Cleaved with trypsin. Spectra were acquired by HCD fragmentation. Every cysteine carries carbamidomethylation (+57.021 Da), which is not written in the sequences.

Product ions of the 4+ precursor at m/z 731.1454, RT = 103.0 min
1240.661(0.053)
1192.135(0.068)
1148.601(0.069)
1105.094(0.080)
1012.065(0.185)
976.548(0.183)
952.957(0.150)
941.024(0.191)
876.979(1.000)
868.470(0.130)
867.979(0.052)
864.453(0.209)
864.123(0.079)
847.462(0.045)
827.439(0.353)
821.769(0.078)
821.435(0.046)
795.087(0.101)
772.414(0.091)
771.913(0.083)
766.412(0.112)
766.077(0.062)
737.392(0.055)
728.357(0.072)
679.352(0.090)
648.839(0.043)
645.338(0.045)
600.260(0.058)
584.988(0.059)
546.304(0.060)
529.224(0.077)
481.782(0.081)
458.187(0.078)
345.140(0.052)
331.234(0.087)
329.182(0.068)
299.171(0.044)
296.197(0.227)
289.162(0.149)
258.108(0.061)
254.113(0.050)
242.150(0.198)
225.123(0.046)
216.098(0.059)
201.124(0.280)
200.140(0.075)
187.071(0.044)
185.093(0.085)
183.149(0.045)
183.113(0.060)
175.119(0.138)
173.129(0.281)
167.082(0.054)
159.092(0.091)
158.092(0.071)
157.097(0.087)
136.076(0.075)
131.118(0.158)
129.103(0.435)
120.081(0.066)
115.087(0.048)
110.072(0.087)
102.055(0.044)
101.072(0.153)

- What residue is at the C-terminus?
  R = arginine.

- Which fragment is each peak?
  {"y16^2": 876.979, "y24^3": 827.439, "a2": 173.129, "b2": 201.124, "b3-18": 296.197, "int(LQ)": 242.150, "y17^2": 941.024, "y19^2": 1012.065, "y18^2": 976.548, "immonium Q": 101.072, "y1": 175.119, "y16-17^2": 868.470, "y22^3 iso1": 766.412, "y23^3": 795.087, "y14^2 iso1": 772.414, "y12^2": 679.352, "int(PS-28)": 157.097, "immonium H": 110.072, "int(PS)": 185.093, "y14^2": 771.913, "y9^2": 481.782, "y21^2": 1105.094, "int(PSSGE)": 458.187, "int(PSSGEA)": 529.224, "int(AK)": 200.140, "y1-17": 158.092, "y22^2": 1148.601, "y23^2": 1192.135, "int(SLQ)": 329.182, "immonium F": 120.081, "y22^3": 766.077, "int(GEA)": 258.108, "b2-18": 183.113, "y10^2": 546.304, "y16^3": 584.988, "int(PS-18)": 167.082, "y24^2": 1240.661, "y16-18^2": 867.979, "int(SGEA)": 345.140, "immonium E": 102.055, "int(GE)": 187.071}

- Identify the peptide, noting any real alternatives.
  LSLQPSSGEAAKPLGKHEEGRFSGLLGR
Chance of being right: 99%

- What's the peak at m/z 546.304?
  mz=546.304; ion=y10^2; description=the last 10 residues (EGRFSGLLGR), charge 2+

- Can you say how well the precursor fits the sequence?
  Referenced to the computed m/z of 731.1453, the error is +0.2 ppm.

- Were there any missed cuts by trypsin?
  The enzyme failed to cut after K16 and R21, giving a count of 2.